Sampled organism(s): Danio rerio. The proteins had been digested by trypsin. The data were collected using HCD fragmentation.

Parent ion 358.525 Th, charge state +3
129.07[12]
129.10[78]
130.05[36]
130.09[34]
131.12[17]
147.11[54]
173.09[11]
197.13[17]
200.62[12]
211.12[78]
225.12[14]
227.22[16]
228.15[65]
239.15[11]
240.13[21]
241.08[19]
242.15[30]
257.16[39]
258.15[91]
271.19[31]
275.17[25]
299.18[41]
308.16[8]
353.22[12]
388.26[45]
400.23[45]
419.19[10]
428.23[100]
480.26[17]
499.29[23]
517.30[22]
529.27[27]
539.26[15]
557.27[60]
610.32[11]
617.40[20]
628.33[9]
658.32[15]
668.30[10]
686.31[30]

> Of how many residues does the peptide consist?
9 residues long.

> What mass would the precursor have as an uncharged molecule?
Computed: 1072.553 Da. Method: (m/z − 1.00728) × 3.

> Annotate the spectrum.
y1-H2O at 129.10; y1-NH3 at 130.09; y1 at 147.11; b2-NH3 at 211.12; b2 at 228.15; int(LQ) at 242.15; y2-H2O at 257.16; y2-NH3 at 258.15; a3 at 271.19; y2 at 275.17; b3 at 299.18; y3 at 388.26; a4 at 400.23; b4 at 428.23; y4-H2O at 499.29; y4 at 517.30; a5 at 529.27; b5-H2O at 539.26; b5 at 557.27; y5-H2O at 628.33; a6 at 658.32; b6-H2O at 668.30; b6 at 686.31

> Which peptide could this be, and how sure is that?
1. ARAEEELQK - very strong, 99%

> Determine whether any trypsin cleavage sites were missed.
1 altogether: after R2.

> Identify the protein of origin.
Protein angel homolog 1 (angel1, A0A8M9Q6S3), residues 85 to 93.

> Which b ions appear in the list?
b2, b3, b4, b5 and b6.